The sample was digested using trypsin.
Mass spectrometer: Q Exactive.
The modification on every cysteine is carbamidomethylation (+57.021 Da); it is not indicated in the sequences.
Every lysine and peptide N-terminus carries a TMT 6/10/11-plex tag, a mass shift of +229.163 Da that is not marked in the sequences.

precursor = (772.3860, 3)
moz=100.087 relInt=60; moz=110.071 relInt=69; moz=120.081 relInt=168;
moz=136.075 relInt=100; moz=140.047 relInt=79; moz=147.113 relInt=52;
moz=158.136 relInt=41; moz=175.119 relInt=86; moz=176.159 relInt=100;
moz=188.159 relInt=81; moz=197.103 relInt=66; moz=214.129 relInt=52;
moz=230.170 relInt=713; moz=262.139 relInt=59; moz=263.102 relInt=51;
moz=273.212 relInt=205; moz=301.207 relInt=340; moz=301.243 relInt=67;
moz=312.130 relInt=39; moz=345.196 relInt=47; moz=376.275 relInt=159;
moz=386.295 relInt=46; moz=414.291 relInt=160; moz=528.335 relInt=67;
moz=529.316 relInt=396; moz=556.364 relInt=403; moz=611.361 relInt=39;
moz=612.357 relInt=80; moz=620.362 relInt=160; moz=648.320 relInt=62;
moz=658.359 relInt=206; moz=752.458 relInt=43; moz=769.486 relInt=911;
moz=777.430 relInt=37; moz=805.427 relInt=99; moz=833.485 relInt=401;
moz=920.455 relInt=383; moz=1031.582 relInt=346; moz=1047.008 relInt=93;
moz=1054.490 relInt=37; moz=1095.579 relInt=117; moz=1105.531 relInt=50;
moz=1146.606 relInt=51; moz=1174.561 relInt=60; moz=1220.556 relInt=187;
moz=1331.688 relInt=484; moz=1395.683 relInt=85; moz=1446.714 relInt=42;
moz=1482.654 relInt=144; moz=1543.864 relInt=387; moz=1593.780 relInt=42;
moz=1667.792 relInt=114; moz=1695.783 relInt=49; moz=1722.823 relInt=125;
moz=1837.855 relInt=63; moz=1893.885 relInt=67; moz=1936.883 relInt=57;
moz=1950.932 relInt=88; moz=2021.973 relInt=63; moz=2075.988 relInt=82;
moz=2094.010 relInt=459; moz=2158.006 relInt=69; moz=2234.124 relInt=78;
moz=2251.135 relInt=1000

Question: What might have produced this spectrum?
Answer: AIDEFDGQDFDGRPM(+15.99)K, probability 99%

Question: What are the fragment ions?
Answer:
mz,ion
376.275,y1
620.362,y3
833.485,y5
1095.579,y7
1395.683,y10
301.207,b1
414.291,b2
529.316,b3
658.359,b4
805.427,b5
920.455,b6
1105.531,b8
1220.556,b9
1482.654,b11
1695.783,b13
556.364,y3-CH4SO
769.486,y5-CH4SO
1031.582,y7-CH4SO
1146.606,y8-CH4SO
1331.688,y10-CH4SO
1446.714,y11-CH4SO
1593.780,y12-CH4SO
1722.823,y13-CH4SO
1837.855,y14-CH4SO
1950.932,y15-CH4SO
273.212,a1
386.295,a2
777.430,a5
1667.792,a13
120.081,immonium F
230.170,cleaved tag

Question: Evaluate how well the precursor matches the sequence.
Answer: From the calculated m/z, 772.3841, an error of +2.4 ppm follows.

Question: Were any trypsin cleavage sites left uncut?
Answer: There are none.

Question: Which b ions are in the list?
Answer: b1, b2, b3, b4, b5, b6, b8, b9, b11 and b13.

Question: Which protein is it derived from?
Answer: RRM domain-containing protein (NEMVEDRAFT_v1g143489, A7T2U1), residues 61 to 76; it is shared, with other genes numbering 1.